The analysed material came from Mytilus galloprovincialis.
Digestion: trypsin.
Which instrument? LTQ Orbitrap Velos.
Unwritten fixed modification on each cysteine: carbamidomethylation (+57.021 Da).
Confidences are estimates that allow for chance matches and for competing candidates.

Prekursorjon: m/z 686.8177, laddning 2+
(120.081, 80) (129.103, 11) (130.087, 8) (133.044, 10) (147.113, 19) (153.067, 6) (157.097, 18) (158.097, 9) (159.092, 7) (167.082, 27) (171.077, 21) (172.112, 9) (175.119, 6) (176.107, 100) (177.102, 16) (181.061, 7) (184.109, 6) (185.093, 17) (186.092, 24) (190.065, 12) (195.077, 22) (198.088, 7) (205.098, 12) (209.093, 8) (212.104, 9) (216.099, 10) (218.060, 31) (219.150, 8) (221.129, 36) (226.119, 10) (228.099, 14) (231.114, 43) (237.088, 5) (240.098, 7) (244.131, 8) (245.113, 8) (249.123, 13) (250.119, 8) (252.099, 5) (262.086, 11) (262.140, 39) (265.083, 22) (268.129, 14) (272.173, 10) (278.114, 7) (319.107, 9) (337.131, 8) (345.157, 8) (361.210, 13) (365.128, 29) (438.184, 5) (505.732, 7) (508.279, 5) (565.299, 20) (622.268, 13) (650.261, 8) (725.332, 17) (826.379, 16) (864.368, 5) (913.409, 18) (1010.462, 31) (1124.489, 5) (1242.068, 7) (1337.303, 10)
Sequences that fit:
#1 FTNPSTCGFVDK, 0.99
Calculated monoisotopic mass: 1371.6129 Da; Explained intensity: 45%; Backbone bonds with an ion: 10 of 11; Source protein: DUF19 domain-containing protein (MGAL_10B086064, A0A8B6DBC4); Taxon: Mytilus galloprovincialis; Stretches of unproven order: F1-T2
Ion assignments:
(120.081, 80) [imm F] (129.103, 11) [y1-H2O] (130.087, 8) [y1-NH3] (133.044, 10) [imm C(cam)] (147.113, 19) [y1] (153.067, 6) [?] (157.097, 18) [?] (158.097, 9) [?] (159.092, 7) [?] (167.082, 27) [?] (171.077, 21) [?] (172.112, 9) [?] (175.119, 6) [?] (176.107, 100) [?] (177.102, 16) [?] (181.061, 7) [?] (184.109, 6) [?] (185.093, 17) [?] (186.092, 24) [?] (190.065, 12) [?] (195.077, 22) [?] (198.088, 7) [?] (205.098, 12) [?] (209.093, 8) [?] (212.104, 9) [?] (216.099, 10) [?] (218.060, 31) [?] (219.150, 8) [?] (221.129, 36) [a2] (226.119, 10) [?] (228.099, 14) [?] (231.114, 43) [b2-H2O] (237.088, 5) [?] (240.098, 7) [?] (244.131, 8) [y2-H2O] (245.113, 8) [y2-NH3] (249.123, 13) [b2] (250.119, 8) [?] (252.099, 5) [?] (262.086, 11) [?] (262.140, 39) [y2] (265.083, 22) [?] (268.129, 14) [?] (272.173, 10) [?] (278.114, 7) [?] (319.107, 9) [TCG internal] (337.131, 8) [?] (345.157, 8) [b3-H2O] (361.210, 13) [y3] (365.128, 29) [CGF internal] (438.184, 5) [?] (505.732, 7) [y9++] (508.279, 5) [y4] (565.299, 20) [y5] (622.268, 13) [?] (650.261, 8) [PSTCGF internal] (725.332, 17) [y6] (826.379, 16) [y7] (864.368, 5) [?] (913.409, 18) [y8] (1010.462, 31) [y9] (1124.489, 5) [y10] (1242.068, 7) [?] (1337.303, 10) [?]